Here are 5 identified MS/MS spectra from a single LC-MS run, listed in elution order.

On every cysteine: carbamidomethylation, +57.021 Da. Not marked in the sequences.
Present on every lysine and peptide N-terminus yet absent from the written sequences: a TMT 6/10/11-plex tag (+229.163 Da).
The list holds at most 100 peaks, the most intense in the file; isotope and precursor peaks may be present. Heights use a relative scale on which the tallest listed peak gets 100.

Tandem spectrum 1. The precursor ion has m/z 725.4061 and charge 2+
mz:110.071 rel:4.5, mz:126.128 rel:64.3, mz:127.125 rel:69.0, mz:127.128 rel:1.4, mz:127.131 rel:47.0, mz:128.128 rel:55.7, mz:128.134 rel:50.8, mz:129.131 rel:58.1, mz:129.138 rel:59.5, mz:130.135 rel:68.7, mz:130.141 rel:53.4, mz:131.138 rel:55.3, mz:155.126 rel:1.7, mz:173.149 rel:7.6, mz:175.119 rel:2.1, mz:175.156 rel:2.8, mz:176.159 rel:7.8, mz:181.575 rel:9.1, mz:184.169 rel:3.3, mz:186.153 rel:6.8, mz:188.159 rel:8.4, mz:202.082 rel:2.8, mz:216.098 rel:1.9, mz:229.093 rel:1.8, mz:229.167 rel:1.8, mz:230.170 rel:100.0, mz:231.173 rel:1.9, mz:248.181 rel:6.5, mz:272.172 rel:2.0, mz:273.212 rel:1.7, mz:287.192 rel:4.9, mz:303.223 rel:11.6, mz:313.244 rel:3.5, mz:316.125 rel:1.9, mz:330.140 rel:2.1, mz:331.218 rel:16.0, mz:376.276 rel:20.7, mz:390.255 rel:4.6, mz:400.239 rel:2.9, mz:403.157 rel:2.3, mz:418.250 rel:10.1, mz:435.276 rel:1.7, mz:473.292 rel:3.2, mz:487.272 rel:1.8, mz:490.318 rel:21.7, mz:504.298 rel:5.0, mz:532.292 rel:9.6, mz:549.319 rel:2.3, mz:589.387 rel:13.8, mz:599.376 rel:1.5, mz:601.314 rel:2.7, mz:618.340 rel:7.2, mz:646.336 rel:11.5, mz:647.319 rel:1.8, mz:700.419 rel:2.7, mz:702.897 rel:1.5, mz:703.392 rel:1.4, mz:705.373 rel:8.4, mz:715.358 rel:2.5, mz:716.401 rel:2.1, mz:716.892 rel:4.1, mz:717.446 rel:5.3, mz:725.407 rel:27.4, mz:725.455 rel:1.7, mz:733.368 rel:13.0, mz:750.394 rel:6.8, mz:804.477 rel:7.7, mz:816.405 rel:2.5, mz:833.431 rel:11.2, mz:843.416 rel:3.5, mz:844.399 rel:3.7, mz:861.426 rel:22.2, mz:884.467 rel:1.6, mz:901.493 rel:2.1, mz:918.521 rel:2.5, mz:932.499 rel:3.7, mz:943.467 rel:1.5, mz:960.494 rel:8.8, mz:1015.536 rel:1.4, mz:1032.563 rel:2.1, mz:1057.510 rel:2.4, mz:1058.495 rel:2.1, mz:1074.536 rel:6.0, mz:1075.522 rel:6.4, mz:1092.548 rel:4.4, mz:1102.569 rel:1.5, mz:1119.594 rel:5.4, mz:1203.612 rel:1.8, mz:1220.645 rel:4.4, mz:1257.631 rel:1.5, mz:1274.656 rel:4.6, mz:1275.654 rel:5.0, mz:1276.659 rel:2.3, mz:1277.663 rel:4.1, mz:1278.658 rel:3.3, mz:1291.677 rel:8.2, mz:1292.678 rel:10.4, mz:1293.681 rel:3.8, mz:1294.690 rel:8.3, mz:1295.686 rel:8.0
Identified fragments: 376.276 is y1; 490.318 is y2; 589.387 is y3; 717.446 is y4; 804.477 is y5; 918.521 is y6; 1032.563 is y7; 1119.594 is y8; 331.218 is b1; 418.250 is b2; 532.292 is b3; 646.336 is b4; 733.368 is b5; 861.426 is b6; 960.494 is b7; 1074.536 is b8; 473.292 is y2-NH3; 700.419 is y4-NH3; 901.493 is y6-NH3; 1015.536 is y7-NH3; 1102.569 is y8-NH3; 400.239 is b2-H2O; 715.358 is b5-H2O; 843.416 is b6-H2O; 844.399 is b6-NH3; 943.467 is b7-NH3; 1057.510 is b8-NH3; 303.223 is a1; 390.255 is a2; 504.298 is a3; 618.340 is a4; 705.373 is a5; 833.431 is a6; 932.499 is a7; 716.401 is precursor-H2O^2; 716.892 is precursor-NH3^2; 725.407 is precursor^2; 202.082 is int. SN; 216.098 is int. SQ; 229.093 is int. NN; 316.125 is int. SNN; 330.140 is int. NSQ; 403.157 is int. SNNS; 230.170 is intact tag; 126.128 is reporter ion; 127.125 is reporter ion; 127.128 is reporter ion; 127.131 is reporter ion; 128.128 is reporter ion; 128.134 is reporter ion; 129.131 is reporter ion; 129.138 is reporter ion; 130.135 is reporter ion; 130.141 is reporter ion; 131.138 is reporter ion; 231.173 is intact tag 13C
Proposed peptide: TSNNSQVNK 99%

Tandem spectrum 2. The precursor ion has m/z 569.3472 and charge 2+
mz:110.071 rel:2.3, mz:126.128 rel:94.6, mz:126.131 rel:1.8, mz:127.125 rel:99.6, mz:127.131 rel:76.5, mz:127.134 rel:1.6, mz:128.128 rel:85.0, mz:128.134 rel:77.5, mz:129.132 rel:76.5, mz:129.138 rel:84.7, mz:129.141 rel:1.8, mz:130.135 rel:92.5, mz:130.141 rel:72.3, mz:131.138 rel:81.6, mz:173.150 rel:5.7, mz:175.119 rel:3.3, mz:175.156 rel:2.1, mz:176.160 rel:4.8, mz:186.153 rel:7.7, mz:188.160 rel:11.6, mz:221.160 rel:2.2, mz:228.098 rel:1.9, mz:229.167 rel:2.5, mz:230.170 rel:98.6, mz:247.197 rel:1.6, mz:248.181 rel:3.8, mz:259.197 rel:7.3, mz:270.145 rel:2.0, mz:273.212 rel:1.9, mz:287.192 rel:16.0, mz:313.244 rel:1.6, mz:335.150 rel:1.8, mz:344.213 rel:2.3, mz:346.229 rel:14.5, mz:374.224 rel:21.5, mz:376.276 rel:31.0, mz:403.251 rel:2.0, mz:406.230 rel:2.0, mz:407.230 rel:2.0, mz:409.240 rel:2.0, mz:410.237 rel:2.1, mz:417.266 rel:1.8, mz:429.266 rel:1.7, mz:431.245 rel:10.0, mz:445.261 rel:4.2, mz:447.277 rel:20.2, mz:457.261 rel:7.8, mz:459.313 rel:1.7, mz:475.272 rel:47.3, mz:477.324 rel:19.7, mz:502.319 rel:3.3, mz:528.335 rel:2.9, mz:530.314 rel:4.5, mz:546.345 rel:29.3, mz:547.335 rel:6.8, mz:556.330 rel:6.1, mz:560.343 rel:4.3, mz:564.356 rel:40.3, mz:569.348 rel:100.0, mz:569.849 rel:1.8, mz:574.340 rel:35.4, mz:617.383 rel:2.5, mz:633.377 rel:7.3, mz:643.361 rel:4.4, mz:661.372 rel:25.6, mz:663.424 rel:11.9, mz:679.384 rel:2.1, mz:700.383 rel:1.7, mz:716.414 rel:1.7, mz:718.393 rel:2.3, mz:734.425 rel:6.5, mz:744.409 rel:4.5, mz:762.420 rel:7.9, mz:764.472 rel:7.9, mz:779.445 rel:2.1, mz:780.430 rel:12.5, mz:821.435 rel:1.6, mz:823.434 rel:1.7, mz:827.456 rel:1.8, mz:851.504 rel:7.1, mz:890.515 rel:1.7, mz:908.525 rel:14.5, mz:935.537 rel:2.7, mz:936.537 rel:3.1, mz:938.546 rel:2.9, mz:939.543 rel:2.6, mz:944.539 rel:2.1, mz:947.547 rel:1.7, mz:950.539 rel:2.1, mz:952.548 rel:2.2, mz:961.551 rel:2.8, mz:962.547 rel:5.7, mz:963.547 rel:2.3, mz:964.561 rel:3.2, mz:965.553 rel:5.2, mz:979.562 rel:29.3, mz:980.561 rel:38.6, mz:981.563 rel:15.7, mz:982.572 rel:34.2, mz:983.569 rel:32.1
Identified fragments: 376.276 is y1; 477.324 is y2; 564.356 is y3; 663.424 is y4; 764.472 is y5; 851.504 is y6; 287.192 is b1; 374.224 is b2; 475.272 is b3; 574.340 is b4; 661.372 is b5; 762.420 is b6; 459.313 is y2-H2O; 546.345 is y3-H2O; 457.261 is b3-H2O; 556.330 is b4-H2O; 643.361 is b5-H2O; 744.409 is b6-H2O; 259.197 is a1; 346.229 is a2; 447.277 is a3; 633.377 is a5; 734.425 is a6; 560.343 is precursor-H2O^2; 569.348 is precursor^2; 230.170 is intact tag; 126.128 is reporter ion; 126.131 is reporter ion; 127.125 is reporter ion; 127.131 is reporter ion; 127.134 is reporter ion; 128.128 is reporter ion; 128.134 is reporter ion; 129.132 is reporter ion; 129.138 is reporter ion; 129.141 is reporter ion; 130.135 is reporter ion; 130.141 is reporter ion; 131.138 is reporter ion; 569.849 is precursor^2 13C
Proposed peptide: GSTVSTK 99%

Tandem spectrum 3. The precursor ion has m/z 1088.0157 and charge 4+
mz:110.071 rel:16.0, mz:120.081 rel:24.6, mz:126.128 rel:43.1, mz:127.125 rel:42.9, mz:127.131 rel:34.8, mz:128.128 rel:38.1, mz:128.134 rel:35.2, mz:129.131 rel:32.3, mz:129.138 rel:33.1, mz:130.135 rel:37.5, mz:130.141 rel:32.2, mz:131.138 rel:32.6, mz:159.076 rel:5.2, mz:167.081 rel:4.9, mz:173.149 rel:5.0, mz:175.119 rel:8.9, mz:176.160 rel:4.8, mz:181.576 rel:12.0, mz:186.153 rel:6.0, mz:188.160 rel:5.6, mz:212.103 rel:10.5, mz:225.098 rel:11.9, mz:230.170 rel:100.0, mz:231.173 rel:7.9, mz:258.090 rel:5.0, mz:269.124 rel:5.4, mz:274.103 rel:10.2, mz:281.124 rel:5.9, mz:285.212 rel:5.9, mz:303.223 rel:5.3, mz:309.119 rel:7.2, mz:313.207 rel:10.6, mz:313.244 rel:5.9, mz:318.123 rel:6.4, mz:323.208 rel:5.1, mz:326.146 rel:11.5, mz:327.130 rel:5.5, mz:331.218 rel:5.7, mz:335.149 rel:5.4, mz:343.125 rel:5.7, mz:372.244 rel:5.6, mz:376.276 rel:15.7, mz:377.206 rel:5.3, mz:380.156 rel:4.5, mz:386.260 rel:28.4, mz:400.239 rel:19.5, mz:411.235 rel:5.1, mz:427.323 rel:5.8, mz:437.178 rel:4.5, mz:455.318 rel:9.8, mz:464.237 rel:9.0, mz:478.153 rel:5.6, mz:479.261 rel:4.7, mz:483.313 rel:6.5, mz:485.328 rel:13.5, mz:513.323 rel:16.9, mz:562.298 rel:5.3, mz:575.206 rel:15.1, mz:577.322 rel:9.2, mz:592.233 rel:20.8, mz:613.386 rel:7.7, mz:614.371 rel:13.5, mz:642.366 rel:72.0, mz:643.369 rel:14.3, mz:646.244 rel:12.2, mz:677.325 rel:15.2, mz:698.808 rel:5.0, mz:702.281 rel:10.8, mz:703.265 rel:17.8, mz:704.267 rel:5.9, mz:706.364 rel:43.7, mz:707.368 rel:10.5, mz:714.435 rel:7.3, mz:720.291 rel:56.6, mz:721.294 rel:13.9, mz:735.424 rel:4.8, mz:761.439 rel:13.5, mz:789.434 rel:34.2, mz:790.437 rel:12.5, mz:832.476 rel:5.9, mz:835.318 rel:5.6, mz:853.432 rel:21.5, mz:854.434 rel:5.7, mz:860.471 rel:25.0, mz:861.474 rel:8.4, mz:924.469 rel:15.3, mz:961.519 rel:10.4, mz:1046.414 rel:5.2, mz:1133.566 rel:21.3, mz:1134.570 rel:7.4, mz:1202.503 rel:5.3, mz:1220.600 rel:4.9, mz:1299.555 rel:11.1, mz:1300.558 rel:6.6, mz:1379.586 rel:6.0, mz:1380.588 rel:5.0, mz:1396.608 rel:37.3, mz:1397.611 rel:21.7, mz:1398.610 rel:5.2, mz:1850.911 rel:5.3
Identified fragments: 175.119 is y1; 335.149 is y2; 592.233 is y4; 720.291 is y5; 835.318 is y6; 377.206 is b1; 464.237 is b2; 577.322 is b3; 706.364 is b4; 853.432 is b5; 924.469 is b6; 318.123 is y2-NH3; 478.153 is y3-NH3; 575.206 is y4-NH3; 703.265 is y5-NH3; 1046.414 is y8-CH4SO; 1202.503 is y10-CH4SO; 1299.555 is y11-CH4SO; 1396.608 is y12-CH4SO; 1850.911 is y14-CH4SO; 400.239 is b2-CH4SO; 513.323 is b3-CH4SO; 642.366 is b4-CH4SO; 789.434 is b5-CH4SO; 860.471 is b6-CH4SO; 961.519 is b7-CH4SO; 1133.566 is b9-CH4SO; 1220.600 is b10-CH4SO; 269.124 is int. PNG; 274.103 is int. TGD; 326.146 is int. SHT; 479.261 is int. PPGVQ; 613.386 is int. GTPK; 110.071 is imm(H); 120.081 is imm(F); 230.170 is intact tag; 126.128 is reporter ion; 127.125 is reporter ion; 127.131 is reporter ion; 128.128 is reporter ion; 128.134 is reporter ion; 129.131 is reporter ion; 129.138 is reporter ion; 130.135 is reporter ion; 130.141 is reporter ion; 131.138 is reporter ion; 231.173 is intact tag 13C; 643.369 is b4-CH4SO 13C; 704.267 is y5-NH3 13C; 707.368 is b4 13C; 721.294 is y5 13C; 790.437 is b5-CH4SO 13C; 854.434 is b5 13C; 861.474 is b6-CH4SO 13C; 1134.570 is b9-CH4SO 13C; 1300.558 is y11-CH4SO 13C; 1397.611 is y12-CH4SO 13C; 1398.610 is y12-CH4SO 13C2
Proposed peptide: M[+15.9949]SLEFATGDSTQPNGGLSHTGTPKPPGVQM[+15.9949]DQPCCR 90%

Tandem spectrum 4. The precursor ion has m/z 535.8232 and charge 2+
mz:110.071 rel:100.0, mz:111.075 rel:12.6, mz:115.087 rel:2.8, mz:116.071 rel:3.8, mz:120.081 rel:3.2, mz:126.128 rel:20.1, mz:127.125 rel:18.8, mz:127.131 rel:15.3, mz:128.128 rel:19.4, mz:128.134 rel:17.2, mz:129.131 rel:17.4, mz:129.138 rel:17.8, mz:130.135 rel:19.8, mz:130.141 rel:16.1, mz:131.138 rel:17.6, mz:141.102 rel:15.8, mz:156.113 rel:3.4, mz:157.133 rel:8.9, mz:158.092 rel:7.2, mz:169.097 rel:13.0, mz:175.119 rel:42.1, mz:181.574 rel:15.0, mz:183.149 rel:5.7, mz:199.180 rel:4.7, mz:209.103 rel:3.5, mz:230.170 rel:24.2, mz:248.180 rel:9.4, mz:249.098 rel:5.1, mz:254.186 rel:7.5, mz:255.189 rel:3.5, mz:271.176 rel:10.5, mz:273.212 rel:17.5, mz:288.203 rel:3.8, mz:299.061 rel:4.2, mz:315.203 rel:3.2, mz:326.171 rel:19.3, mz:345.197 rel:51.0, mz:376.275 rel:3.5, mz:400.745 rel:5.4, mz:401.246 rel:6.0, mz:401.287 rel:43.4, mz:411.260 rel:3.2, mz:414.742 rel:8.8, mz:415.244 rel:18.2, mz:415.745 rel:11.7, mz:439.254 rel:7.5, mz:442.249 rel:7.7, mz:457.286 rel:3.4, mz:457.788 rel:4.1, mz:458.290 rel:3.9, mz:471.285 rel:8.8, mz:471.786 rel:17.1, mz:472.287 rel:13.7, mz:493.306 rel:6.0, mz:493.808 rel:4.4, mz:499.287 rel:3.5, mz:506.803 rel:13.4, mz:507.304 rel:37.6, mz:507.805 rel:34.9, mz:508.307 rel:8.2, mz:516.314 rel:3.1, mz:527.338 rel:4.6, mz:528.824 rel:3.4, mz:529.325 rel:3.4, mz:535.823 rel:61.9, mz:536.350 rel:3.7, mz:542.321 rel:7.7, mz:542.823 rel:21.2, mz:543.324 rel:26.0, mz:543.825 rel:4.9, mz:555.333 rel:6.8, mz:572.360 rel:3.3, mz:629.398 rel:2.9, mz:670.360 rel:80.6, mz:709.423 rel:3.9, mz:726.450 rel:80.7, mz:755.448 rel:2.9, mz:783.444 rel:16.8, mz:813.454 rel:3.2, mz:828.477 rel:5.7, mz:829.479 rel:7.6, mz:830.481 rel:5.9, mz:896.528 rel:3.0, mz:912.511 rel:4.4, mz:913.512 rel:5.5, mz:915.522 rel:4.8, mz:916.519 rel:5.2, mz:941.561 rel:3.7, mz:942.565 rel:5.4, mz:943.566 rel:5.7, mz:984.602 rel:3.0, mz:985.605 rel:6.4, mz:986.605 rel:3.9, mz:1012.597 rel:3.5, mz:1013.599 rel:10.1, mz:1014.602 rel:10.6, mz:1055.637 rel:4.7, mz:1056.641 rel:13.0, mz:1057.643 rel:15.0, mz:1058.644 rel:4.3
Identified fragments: 175.119 is y1; 288.203 is y2; 401.287 is y3; 516.314 is y4; 629.398 is y5; 315.203 is y5^2; 726.450 is y6; 345.197 is b1; 442.249 is b2; 555.333 is b3; 670.360 is b4; 783.444 is b5; 896.528 is b6; 158.092 is y1-NH3; 271.176 is y2-NH3; 499.287 is y4-NH3; 709.423 is y6-NH3; 527.338 is a3; 755.448 is a5; 535.823 is precursor^2; 326.171 is int. PID; 439.254 is int. PIDL; 230.170 is intact tag; 126.128 is reporter ion; 127.125 is reporter ion; 127.131 is reporter ion; 128.128 is reporter ion; 128.134 is reporter ion; 129.131 is reporter ion; 129.138 is reporter ion; 130.135 is reporter ion; 130.141 is reporter ion; 131.138 is reporter ion
Proposed peptide: DPIDLLR 99%

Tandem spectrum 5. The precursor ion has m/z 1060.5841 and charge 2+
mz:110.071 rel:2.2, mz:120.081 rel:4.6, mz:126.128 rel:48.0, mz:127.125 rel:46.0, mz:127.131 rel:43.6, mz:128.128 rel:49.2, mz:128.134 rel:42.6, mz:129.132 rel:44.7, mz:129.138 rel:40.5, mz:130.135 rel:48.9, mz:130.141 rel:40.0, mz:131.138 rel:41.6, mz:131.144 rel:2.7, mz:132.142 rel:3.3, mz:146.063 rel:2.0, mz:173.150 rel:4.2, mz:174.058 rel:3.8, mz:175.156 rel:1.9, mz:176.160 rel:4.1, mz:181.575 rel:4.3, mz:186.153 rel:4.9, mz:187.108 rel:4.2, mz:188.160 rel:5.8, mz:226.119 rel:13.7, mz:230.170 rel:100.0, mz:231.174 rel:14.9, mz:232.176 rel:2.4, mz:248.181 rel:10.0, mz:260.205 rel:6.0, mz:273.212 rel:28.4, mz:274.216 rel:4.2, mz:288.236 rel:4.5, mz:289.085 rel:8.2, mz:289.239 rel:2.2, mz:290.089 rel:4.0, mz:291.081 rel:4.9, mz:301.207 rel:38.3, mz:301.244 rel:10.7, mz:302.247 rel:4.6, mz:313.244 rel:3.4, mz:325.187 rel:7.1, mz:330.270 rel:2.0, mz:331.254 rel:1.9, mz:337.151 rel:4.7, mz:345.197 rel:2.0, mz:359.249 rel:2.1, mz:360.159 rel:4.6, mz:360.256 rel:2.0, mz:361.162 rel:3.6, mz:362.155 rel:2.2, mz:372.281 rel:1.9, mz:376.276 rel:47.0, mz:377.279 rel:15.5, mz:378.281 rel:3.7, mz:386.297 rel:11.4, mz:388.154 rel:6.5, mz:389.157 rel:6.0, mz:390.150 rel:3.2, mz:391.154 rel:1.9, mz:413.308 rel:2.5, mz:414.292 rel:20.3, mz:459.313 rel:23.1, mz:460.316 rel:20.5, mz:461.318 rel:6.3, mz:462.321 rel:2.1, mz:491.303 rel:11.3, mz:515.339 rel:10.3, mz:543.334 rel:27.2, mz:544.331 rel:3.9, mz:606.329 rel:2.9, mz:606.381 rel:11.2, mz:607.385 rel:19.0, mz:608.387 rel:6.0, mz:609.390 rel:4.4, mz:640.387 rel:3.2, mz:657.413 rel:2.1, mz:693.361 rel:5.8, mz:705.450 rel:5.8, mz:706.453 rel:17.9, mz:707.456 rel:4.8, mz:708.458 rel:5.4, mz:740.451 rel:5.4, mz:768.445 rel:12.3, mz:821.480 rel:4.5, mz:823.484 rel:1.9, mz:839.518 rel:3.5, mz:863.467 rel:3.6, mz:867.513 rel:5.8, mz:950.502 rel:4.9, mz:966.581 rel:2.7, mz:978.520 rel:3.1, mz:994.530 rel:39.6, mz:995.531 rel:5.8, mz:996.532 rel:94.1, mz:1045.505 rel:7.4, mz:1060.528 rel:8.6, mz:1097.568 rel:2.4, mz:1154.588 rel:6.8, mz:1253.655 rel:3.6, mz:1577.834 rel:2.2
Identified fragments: 376.276 is y1; 491.303 is y2; 606.329 is y3; 693.361 is y4; 863.467 is y6; 950.502 is y7; 1097.568 is y8; 1154.588 is y9; 1253.655 is y10; 1577.834 is y13; 301.207 is b1; 414.292 is b2; 543.334 is b3; 640.387 is b4; 768.445 is b5; 867.513 is b6; 966.581 is b7; 359.249 is y1-NH3; 273.212 is a1; 386.297 is a2; 515.339 is a3; 740.451 is a5; 839.518 is a6; 325.187 is int. PQV; 120.081 is imm(F); 230.170 is intact tag; 126.128 is reporter ion; 127.125 is reporter ion; 127.131 is reporter ion; 128.128 is reporter ion; 128.134 is reporter ion; 129.132 is reporter ion; 129.138 is reporter ion; 130.135 is reporter ion; 130.141 is reporter ion; 131.138 is reporter ion; 131.144 is reporter ion; 132.142 is reporter ion 13C; 231.174 is intact tag 13C; 232.176 is intact tag 13C2; 274.216 is a1 13C; 377.279 is y1 13C; 378.281 is y1 13C2
Proposed peptide: AIEPQVVGFSGLSDDK 99%

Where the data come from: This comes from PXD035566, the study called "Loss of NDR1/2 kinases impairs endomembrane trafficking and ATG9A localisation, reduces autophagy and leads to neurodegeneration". The sample material stems from Mus musculus. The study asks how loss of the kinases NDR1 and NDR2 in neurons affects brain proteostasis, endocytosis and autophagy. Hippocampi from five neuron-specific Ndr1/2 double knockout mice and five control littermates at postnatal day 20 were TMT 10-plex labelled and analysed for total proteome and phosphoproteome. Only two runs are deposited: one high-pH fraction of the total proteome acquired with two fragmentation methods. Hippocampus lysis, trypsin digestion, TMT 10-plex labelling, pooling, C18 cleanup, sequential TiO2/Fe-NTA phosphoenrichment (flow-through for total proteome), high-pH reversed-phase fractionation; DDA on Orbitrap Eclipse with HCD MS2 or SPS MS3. Sample conditions: strain: C57BL/6J background; material: hippocampus; time: postnatal day 20; extract: total proteome (phospho-enrichment flow-through), high-pH reversed-phase fraction; tmt mix: 5 control and 5 Ndr1/2 double knockout hippocampi; fraction: high-pH fraction 4. Digest: trypsin. Peptides were fragmented with HCD and the spectra were recorded on Orbitrap Eclipse.